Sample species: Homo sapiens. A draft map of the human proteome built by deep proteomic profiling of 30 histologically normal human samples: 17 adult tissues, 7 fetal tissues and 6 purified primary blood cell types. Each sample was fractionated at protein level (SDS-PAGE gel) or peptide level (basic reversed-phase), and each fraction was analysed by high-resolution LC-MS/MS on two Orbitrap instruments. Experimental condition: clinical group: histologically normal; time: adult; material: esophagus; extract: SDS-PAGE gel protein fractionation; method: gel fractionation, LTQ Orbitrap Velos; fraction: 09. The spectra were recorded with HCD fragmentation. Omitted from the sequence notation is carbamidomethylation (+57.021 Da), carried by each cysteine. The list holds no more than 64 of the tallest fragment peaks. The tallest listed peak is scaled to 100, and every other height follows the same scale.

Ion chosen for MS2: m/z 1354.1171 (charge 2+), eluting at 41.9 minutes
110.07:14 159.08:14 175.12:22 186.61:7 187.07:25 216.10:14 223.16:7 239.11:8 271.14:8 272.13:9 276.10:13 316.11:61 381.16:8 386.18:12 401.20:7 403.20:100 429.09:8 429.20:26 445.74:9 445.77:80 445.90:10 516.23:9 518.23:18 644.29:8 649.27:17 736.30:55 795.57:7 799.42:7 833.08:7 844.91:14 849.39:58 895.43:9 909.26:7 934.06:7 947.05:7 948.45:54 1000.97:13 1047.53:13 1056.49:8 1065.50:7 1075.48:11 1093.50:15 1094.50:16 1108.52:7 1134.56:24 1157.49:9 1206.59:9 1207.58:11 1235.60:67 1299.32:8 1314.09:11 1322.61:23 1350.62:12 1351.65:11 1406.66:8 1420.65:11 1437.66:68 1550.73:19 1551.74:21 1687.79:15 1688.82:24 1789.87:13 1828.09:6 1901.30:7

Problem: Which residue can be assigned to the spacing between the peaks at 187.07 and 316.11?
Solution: The gap comes to 129.04. The residue that fits is glutamate (E), residue mass 129.04.

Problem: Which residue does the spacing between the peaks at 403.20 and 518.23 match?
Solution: For a gap of 115.03, the match is aspartate (D), with residue mass 115.03.

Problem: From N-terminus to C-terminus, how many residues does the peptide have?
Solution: Residue count: 24.

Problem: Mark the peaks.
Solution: 175.12 y1 +R, 403.20 y3 +NN, 518.23 y4 +D, 649.27 y5 +M, 736.30 y6 +S, 849.39 y7 +L, 948.45 y8 +V, 1047.53 y9 +V, 1134.56 y10 +S, 1235.60 y11 +T, 1350.62 y12 +D, 1437.66 y13 +S, 1550.73 y14 +I, 1687.79 y15 +H, 187.07 b2 +DA, 316.11 b3 +E, 429.20 b4 +L, 516.23 b5 +S, 644.29 b6 +Q, 1157.49 b10, 272.13 y2-NH3, 386.18 y3-NH3, 1420.65 y13-NH3, 1093.50 b10-CH4SO, 159.08 a2, 401.20 a4, 216.10 internal-SQ, 239.11 internal-TH, 276.10 internal-QM[Oxidation], 110.07 imm H, 1094.50 b10-CH4SO isotope, 1551.74 y14 isotope

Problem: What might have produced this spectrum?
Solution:
- DAELSQM[Oxidation]QTHISDTSVVLSMDNNR, probability 99%

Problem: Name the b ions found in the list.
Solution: b2, b3, b4, b5, b6 and b10.

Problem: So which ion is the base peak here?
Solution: The signal at m/z 403.20 is annotated y3: the last 3 residues (NNR), charge 1+.

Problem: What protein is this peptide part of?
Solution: Keratin, type II cytoskeletal 6A (KRT6A, P02538), residues 303 to 326; the same sequence is also encoded elsewhere (other genes: 2).